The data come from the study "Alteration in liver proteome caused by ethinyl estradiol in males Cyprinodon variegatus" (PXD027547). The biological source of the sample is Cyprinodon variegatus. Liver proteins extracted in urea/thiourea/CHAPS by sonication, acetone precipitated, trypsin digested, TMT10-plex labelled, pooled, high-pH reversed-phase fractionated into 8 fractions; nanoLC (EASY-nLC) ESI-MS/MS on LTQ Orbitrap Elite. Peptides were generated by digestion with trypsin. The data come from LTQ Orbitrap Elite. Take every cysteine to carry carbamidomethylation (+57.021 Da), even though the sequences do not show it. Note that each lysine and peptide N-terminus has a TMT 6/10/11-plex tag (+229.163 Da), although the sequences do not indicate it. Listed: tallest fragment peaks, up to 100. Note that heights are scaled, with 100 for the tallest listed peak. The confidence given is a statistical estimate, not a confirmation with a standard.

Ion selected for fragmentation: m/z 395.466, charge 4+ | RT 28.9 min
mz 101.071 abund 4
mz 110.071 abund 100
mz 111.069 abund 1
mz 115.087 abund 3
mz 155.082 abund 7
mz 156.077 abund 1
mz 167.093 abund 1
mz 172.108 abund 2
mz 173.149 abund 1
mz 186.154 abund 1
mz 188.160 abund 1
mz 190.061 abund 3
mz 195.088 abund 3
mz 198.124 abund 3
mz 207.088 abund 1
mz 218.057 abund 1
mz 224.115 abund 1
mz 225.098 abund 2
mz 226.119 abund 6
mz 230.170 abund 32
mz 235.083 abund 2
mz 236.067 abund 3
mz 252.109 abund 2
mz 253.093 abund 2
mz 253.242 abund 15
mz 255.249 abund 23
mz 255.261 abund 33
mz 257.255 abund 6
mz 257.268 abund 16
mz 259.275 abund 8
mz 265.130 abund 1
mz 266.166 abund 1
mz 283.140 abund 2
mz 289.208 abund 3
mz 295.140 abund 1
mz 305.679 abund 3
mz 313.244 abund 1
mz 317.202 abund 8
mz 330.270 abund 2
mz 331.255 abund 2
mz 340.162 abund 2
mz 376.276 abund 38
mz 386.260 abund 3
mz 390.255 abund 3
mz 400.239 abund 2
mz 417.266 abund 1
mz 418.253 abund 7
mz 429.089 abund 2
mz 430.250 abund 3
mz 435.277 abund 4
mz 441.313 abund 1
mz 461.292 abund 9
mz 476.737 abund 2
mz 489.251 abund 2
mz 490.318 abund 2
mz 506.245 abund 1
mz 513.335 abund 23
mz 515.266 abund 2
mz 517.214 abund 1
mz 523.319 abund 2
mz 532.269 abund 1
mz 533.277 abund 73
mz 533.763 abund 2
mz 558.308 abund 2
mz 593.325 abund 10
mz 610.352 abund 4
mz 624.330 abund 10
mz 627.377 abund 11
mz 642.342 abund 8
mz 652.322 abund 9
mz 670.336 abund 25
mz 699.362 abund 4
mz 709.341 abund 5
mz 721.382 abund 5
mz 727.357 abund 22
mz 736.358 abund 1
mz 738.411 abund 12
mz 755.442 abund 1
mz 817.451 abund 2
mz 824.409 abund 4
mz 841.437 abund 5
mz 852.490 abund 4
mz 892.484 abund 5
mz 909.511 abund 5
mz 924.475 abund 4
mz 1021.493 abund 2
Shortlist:
- STDHGPQNHK (prob. 99%)
Formula: C61[13C]8H109N19[15N]2O21
Matched intensity: 69%
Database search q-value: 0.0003
Order not fixed by the main ion series: none
Annotated peaks: immonium H at 110.07 | b3 at 533.28 | y1 at 376.28 | whole tag at 230.17 | b4 at 670.34 | y2 at 513.34 | b5 at 727.36 | y4-17 at 738.41 | y3 at 627.38 | b4-18 at 652.32 | a4 at 642.34 | b1 at 317.20 | b2 at 418.25 | GP internal at 155.08 | PQ internal at 226.12 | y6-17 at 892.48 | y6 at 909.51 | b5-18 at 709.34 | immonium Q at 101.07 | y5 at 852.49 | a5 at 699.36 | y3-17 at 610.35 | b6 at 824.41 | a2 at 390.26 | y3-17^2+ at 305.68 | PQ-28 internal at 198.12 | a1 at 289.21 | HG internal at 195.09 | GPQ internal at 283.14 | PQN internal at 340.16 | b3-18 at 515.27 | b2-18 at 400.24 | DH internal at 253.09 | DH-28 internal at 225.10 | NH internal at 252.11 | b7^2+ at 476.74 | b8^2+ at 533.76 | y4 at 755.44 | HG-28 internal at 167.09 | NH-28 internal at 224.12